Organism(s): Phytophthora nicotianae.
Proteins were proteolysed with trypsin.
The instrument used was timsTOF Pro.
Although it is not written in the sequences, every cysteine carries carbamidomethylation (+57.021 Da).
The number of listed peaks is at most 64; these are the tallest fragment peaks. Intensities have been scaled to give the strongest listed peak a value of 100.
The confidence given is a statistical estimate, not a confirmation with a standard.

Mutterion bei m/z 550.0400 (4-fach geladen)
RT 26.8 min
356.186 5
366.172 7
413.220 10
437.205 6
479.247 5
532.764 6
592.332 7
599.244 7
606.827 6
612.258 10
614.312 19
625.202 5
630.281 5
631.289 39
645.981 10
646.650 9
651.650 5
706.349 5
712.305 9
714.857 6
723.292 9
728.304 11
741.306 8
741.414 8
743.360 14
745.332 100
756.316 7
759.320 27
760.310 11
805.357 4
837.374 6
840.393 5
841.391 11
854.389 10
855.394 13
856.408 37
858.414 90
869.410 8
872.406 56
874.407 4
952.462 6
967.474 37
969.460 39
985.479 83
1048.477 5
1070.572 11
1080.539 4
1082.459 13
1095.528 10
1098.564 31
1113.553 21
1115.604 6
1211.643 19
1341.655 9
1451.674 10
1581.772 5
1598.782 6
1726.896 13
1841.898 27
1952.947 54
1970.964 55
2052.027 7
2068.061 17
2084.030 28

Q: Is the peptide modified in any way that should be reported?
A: None to report.

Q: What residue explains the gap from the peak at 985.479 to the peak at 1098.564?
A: A residue mass of 113.084, that of leucine or isoleucine (L/I), matches the observed gap of 113.085.

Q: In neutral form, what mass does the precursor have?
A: The expression (m/z − 1.00728) × 4 evaluates to 2196.131 Da.

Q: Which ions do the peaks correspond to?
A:
y3+	413.220
y5+	631.289
y6+	745.332
y7+	858.414
y10++	606.827
y13+	1598.782
y14+	1726.896
y15+	1841.898
y16+	1970.964
y17+	2084.030
b8+	985.479
b9+	1098.564
b10+	1211.643
y6-NH3+	728.304
y7-H2O+	840.393
y7-NH3+	841.391
y8-NH3+	969.460
y13-NH3+	1581.772
y16-H2O+	1952.947
b6-NH3++	356.186
b8-H2O+	967.474
b9-H2O+	1080.539
a9+	1070.572

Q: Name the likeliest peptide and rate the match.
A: LLEDKEQELLQLNSMHEK
Confidence in the match: 99%
Not ruled out: none

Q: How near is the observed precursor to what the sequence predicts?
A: The mass error is +9.7 ppm, as the calculated m/z is 550.0347.

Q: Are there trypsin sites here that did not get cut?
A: Cleavage did not occur after K5; the total is 1.